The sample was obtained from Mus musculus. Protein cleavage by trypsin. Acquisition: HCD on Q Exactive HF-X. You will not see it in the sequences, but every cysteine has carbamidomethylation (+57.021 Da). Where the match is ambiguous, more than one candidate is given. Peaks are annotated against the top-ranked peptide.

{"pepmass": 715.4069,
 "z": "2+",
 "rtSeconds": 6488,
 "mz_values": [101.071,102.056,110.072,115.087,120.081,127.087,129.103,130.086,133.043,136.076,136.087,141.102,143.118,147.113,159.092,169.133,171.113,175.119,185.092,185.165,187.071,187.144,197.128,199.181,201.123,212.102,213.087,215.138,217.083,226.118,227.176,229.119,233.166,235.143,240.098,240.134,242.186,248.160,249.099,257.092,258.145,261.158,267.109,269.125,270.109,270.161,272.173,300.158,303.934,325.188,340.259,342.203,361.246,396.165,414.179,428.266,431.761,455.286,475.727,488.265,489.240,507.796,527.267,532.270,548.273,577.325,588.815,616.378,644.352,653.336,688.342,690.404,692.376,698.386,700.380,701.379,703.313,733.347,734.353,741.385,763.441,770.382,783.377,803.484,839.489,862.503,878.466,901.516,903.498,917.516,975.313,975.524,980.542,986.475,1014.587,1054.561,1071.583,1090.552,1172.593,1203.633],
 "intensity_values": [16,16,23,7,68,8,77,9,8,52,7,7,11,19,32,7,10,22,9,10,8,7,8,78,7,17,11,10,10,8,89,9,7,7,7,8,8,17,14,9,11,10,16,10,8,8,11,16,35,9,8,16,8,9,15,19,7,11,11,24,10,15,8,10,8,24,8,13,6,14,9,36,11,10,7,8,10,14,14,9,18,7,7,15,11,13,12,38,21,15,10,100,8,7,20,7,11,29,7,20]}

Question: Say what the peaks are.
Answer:
y1 175.119
y5 616.378
y6 763.441
y7 878.466
y8 975.524
y8++ 488.265
y9 1090.552
y10 1203.633
b2 227.176
b3 340.259
b4 455.286
a2 199.181
internal-LLD 342.203
imm(Q) 101.071
imm(F) 120.081

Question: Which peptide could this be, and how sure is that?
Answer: LLLDPDFSLLQR
ID confidence: firm